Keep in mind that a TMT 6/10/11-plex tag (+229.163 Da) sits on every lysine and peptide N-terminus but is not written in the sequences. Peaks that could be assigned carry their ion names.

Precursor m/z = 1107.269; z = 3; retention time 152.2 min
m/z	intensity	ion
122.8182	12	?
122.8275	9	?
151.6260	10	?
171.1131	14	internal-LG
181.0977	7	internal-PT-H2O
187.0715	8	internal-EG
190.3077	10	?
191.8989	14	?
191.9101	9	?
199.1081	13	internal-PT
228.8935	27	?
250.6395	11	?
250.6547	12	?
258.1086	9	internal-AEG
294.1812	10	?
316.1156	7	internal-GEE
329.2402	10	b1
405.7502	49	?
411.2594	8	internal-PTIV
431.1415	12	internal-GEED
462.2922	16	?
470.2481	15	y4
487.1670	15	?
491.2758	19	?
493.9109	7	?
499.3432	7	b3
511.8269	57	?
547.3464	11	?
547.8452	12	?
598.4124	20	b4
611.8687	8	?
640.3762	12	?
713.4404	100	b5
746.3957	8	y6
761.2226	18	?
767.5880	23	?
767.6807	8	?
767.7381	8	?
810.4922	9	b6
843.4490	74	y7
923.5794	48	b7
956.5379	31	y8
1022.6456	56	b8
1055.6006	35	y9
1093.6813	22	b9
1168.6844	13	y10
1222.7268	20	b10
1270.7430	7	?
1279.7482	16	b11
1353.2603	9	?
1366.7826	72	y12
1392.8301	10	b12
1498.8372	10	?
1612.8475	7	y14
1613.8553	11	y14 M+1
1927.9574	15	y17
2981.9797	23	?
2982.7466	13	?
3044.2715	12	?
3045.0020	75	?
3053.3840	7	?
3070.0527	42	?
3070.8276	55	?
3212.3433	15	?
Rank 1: VLGVDPLVAEGIGEEDMPTIVLPYIHSAR - near certain, 99%
PTMs: only the fixed ones
Cleavages seen: 19 of 28

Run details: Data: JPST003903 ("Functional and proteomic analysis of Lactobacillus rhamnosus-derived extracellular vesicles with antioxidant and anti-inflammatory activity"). This sample is of Lacticaseibacillus rhamnosus origin. Sample conditions: strain: BS-Pro-8 (KCTC 15876BP); material: bacterial vesicles (extracellular vesicles and cell-derived vesicles, pooled); method: TMT 6-plex, nano-LC C18, Orbitrap Exploris 480; tmt channels: extracellular vesicles and cell-derived vesicles. Peptides were generated by digestion with trypsin. Fragment ions were generated by HCD.